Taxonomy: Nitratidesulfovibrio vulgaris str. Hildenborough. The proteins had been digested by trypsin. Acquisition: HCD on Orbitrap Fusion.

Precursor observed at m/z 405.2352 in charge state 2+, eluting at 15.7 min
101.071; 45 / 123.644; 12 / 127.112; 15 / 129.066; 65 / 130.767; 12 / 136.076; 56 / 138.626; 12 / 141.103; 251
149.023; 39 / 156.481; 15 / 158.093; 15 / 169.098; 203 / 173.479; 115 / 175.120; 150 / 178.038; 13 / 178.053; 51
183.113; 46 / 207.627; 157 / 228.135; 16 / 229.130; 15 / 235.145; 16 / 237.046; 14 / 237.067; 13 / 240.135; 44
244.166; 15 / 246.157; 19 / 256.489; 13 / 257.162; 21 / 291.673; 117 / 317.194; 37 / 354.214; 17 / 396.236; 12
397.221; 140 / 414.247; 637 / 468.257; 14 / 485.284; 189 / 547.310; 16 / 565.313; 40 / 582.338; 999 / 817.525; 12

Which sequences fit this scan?
1. GAVPAPAAR 99%

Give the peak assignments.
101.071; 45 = a2 / 123.644; 12 = ? / 127.112; 15 = ? / 129.066; 65 = b2 / 130.767; 12 = ? / 136.076; 56 = ? / 138.626; 12 = ? / 141.103; 251 = internal PA-CO
149.023; 39 = ? / 156.481; 15 = ? / 158.093; 15 = y1-NH3 / 169.098; 203 = internal PA / 173.479; 115 = ? / 175.120; 150 = y1 / 178.038; 13 = ? / 178.053; 51 = ?
183.113; 46 = ? / 207.627; 157 = y4++ / 228.135; 16 = b3 / 229.130; 15 = y2-NH3 / 235.145; 16 = ? / 237.046; 14 = ? / 237.067; 13 = ? / 240.135; 44 = internal APA
244.166; 15 = ? / 246.157; 19 = y2 / 256.489; 13 = ? / 257.162; 21 = ? / 291.673; 117 = y6++ / 317.194; 37 = y3 / 354.214; 17 = ? / 396.236; 12 = y4-H2O
397.221; 140 = y4-NH3 / 414.247; 637 = y4 / 468.257; 14 = y5-NH3 / 485.284; 189 = y5 / 547.310; 16 = ? / 565.313; 40 = y6-NH3 / 582.338; 999 = y6 / 817.525; 12 = ?